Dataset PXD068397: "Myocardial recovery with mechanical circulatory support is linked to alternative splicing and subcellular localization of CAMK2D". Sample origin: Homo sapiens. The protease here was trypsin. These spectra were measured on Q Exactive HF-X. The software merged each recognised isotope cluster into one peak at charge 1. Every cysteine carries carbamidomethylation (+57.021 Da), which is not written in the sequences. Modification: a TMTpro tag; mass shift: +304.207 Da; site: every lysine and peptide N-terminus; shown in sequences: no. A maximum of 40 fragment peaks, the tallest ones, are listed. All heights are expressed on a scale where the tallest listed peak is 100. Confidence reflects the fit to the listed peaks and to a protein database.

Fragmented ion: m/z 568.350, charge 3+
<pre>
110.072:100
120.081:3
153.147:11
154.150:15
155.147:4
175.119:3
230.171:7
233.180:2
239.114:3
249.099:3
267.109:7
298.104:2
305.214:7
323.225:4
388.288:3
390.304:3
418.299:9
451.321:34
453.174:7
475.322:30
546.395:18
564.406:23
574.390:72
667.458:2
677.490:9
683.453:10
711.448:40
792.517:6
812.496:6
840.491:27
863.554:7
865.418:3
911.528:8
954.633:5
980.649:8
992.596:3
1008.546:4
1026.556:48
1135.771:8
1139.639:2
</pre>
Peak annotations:
- 110.072: immonium H
- 239.114: int HE-CO
- 249.099: int HE-H2O
- 267.109: int HE
- 305.214: whole tag
- 390.304: a1
- 418.299: b1
- 451.321: y1
- 453.174: int HEAD
- 475.322: b2
- 546.395: a3
- 564.406: y2
- 574.390: b3
- 677.490: y3
- 683.453: a4
- 711.448: b4
- 792.517: y4
- 812.496: a5
- 840.491: b5
- 863.554: y5
- 911.528: b6
- 992.596: y6
- 1008.546: b7-H2O
- 1026.556: b7
- 1139.639: b8
Proposed peptide: LGVHEADLLK (secure, 99%)
Chemical formula: C65[13C]14H133N15[15N]4O21; Theoretical neutral mass: 1702.0275 Da; Bonds covered: 9 of 9; Protein's organism: Homo sapiens; Neutral mass: 1702.028 Da; Termini: one end was not made by the enzyme